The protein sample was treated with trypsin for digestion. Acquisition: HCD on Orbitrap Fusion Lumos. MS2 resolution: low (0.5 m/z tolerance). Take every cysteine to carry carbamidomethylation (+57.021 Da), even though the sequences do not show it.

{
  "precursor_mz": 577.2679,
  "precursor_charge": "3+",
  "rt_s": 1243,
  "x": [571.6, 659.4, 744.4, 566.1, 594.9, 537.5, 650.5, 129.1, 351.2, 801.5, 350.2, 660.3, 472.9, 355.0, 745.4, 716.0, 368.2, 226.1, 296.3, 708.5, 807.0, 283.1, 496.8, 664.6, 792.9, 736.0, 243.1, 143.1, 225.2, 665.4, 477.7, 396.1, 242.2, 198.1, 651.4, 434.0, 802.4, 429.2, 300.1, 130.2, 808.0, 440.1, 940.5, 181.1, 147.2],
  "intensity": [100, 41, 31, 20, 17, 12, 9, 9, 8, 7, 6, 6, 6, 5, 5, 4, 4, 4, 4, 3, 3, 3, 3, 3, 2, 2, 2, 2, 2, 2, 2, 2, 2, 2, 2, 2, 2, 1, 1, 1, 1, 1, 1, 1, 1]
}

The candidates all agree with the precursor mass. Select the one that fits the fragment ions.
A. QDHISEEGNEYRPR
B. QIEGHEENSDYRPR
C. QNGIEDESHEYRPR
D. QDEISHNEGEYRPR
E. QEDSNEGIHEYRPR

QNGIEDESHEYRPR, listed as C. b and y ions matched in the spectrum: 3 for A, 7 for B, 12 for C, 3 for D and 4 for E.

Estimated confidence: 99%
Annotated peaks: 296.3 [y4(2+)]; 472.9 [y7(2+) +SHE]; 537.5 [y8(2+) +E]; 594.9 [y9(2+) +D]; 659.4 [y10(2+) +E]; 716.0 [y11(2+) +I]; 477.7 [y11(3+)]; 744.4 [y12(2+) +G]; 801.5 [y13(2+) +N]; 243.1 [b2 +QN]; 650.5 [y10-H2O(2+)]; 225.2 [b2-H2O]; 226.1 [b2-NH3]; 283.1 [b3-NH3]; 396.1 [b4-NH3]; 571.6 [precursor-H2O(3+)]